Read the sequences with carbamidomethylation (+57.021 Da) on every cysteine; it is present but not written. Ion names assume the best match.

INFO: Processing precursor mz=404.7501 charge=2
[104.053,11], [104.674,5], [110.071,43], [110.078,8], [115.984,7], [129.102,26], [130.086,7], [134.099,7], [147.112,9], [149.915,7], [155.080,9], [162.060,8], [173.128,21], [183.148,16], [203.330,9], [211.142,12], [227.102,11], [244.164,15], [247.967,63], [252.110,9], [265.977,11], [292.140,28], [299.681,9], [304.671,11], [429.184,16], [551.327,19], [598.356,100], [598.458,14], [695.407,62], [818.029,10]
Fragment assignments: 147.112: y1 +K | 244.164: y2 +P | 598.356: y5 +PEK | 299.681: y5 2+ | 695.407: y6 +P | 211.142: b2 +LP | 129.102: y1-H2O | 130.086: y1-NH3 | 183.148: a2
Matches:
1) LPPEKPK: 90%
Mods: none; Chemical formula: C38H65N9O10; Share of listed intensity explained: 44%; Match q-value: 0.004; Measured neutral mass: 807.486 Da; Order not fixed by the main ion series: P3-K5

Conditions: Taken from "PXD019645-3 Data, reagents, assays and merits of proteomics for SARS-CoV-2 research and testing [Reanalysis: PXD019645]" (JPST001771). Experimental condition: material: cells. Digestion of the proteins employed trypsin. Instrument used: Orbitrap Fusion Lumos.